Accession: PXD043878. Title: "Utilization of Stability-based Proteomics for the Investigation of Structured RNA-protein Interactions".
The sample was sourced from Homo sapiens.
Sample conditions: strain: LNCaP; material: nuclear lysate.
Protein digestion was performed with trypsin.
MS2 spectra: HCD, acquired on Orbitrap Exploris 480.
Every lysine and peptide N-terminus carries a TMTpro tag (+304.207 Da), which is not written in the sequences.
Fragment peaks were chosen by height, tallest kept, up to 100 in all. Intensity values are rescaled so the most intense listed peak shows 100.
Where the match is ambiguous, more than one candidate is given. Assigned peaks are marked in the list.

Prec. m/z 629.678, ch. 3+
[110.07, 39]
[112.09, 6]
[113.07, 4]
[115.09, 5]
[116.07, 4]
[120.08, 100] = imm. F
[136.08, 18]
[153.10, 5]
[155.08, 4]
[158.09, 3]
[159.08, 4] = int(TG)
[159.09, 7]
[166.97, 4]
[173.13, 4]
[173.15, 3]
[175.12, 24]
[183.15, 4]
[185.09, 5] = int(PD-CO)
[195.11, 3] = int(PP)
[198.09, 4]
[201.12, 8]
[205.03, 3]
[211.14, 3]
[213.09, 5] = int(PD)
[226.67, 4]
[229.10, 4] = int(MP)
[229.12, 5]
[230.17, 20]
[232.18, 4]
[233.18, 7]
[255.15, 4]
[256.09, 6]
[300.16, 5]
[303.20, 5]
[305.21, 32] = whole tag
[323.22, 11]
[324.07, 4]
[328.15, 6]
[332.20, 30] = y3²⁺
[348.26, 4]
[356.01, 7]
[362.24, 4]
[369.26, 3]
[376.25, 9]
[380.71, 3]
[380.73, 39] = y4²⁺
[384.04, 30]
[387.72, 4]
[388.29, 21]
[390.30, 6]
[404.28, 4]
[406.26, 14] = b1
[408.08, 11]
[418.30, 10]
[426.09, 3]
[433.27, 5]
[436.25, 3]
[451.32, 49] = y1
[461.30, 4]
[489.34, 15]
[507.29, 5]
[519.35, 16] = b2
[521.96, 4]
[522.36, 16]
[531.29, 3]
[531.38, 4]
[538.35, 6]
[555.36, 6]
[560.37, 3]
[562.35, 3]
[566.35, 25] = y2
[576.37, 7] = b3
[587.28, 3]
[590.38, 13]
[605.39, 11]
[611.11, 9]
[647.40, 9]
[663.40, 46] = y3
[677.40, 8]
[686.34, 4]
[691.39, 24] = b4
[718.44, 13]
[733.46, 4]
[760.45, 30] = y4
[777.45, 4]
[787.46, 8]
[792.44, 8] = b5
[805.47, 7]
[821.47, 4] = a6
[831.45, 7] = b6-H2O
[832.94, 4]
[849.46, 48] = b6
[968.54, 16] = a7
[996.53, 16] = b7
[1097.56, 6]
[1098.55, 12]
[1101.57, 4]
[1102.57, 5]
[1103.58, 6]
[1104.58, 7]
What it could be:
- TLGDTGFMPPDK (confidence 0.99)
PTMs: only the fixed ones
Molecular formula: C72[13C]14H137N15[15N]4O25S
Matched intensity: 48%
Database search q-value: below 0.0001
Protein match: Serine/threonine-protein phosphatase PGAM5, mitochondrial (PGAM5, Q96HS1)
Position in protein: 274-285
Observed mass: 1886.012 Da
Order not fixed by the main ion series: none